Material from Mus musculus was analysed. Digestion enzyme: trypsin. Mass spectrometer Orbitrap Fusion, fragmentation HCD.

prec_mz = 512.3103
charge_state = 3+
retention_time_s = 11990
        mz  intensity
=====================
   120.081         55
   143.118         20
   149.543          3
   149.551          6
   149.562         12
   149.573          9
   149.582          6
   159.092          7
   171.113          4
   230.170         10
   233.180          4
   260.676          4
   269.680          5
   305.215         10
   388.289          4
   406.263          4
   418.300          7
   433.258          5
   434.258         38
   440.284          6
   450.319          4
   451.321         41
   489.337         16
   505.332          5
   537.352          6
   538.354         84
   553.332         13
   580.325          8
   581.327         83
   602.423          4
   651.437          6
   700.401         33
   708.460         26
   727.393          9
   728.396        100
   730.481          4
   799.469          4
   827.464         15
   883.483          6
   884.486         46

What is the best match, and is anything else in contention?
(+304.21)-EFFVGLSK(+304.21)
Confidence in the match: 0.99

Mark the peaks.
y1 = 451.321; y2 = 538.354; y2++ = 269.680; y3 = 651.437; y4 = 708.460; b1 = 434.258; b2 = 581.327; b3 = 728.396; b4 = 827.464; b5 = 884.486; y2-H2O++ = 260.676; a1 = 406.263; a2 = 553.332; a3 = 700.401; a4 = 799.469; GL-CO internal = 143.118; GL internal = 171.113; imm. F = 120.081; whole tag = 305.215

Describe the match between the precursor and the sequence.
With a calculated m/z of 512.3090, the error comes to +2.5 ppm.

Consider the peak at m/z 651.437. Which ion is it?
The signal at m/z 651.437 corresponds to y3, namely the last 3 residues (LSK), charge 1+.

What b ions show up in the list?
b1, b2, b3, b4 and b5.

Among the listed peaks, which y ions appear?
y1, y2, y3 and y4.